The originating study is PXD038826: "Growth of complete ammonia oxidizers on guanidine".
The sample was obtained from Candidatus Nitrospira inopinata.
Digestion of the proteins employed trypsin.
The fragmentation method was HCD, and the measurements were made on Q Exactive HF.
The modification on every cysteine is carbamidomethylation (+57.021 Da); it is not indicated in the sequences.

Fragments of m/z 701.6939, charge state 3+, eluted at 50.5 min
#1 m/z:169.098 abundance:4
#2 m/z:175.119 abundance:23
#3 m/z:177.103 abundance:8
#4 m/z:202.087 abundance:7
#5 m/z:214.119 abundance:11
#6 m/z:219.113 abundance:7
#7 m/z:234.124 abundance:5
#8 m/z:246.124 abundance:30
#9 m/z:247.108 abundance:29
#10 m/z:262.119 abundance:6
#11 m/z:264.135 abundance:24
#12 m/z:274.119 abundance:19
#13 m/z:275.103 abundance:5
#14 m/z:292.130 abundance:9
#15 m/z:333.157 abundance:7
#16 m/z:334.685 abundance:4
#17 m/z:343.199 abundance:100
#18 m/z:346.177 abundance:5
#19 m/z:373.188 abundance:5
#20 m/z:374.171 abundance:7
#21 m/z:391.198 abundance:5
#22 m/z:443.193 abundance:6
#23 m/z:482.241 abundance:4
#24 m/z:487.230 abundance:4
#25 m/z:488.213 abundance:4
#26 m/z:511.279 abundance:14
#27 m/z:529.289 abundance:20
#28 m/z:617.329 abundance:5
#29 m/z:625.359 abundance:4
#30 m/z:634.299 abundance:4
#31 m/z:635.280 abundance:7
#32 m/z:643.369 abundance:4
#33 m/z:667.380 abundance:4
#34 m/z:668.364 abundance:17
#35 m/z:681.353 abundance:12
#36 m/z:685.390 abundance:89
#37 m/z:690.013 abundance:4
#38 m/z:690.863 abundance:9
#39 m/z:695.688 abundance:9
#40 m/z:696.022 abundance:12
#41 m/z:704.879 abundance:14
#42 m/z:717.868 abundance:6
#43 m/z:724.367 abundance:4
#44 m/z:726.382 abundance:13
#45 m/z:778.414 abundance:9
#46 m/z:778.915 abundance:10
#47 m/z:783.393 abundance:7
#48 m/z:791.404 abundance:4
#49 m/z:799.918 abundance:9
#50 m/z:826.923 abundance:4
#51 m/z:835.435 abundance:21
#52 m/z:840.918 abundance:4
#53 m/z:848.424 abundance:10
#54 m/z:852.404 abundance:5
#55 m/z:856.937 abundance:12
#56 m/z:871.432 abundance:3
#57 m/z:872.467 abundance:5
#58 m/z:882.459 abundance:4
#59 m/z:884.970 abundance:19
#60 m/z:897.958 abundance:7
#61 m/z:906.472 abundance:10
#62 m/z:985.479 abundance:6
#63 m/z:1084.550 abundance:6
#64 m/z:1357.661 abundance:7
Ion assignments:
| m/z | ion |
|---|---|
| 343.199 | y5(2+) |
| 685.390 | y5 |
| 264.135 | a2 |
| 175.119 | y1 |
| 274.119 | b2-18 |
| 668.364 | y5-17 |
| 511.279 | internal PAWR |
| 726.382 | y11(2+) |
| 696.022 | precursor-17(3+) |
| 856.937 | y13(2+) |
| 214.119 | internal VN |
| 906.472 | y14(2+) |
| 848.424 | y13-17(2+) |
| 292.130 | b2 |
| 690.863 | y10(2+) |
| 799.918 | y12(2+) |
| 695.688 | precursor-18(3+) |
| 897.958 | y14-17(2+) |
| 333.157 | internal NFA |
| 374.171 | b3-17 |
| 783.393 | y6-17 |
| 219.113 | internal FA |
| 635.280 | b5-17 |
| 262.119 | internal NF |
| 717.868 | y11-17(2+) |
| 852.404 | b7-18 |
| 617.329 | y9(2+) |
| 373.188 | b3-18 |
| 234.124 | internal NF-28 |
| 391.198 | b3 |
| 275.103 | b2-17 |
| 882.459 | y7-17 |
| 791.404 | y12-17(2+) |
| 488.213 | b4-17 |
| 334.685 | y5-17(2+) |
| 487.230 | b4-18 |
| 634.299 | b5-18 |
| 482.241 | internal FYK[Carbamyl] |
| 169.098 | internal PA |
Interpretation: QYVNFAFYK[Carbamyl]VDPAWRR (confidence 85%)
Calculated monoisotopic mass: 2102.0486 Da | Mass error: +5.3 ppm | Explained intensity: 68% | Bonds covered: 8 of 15 | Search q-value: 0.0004 | Source protein: Chlorite dismutase (cld, A0A0S4KKY5) | Location: 16-31 | Order not shown by the fragments: Q1-Y2, Y8-D11, P12-R15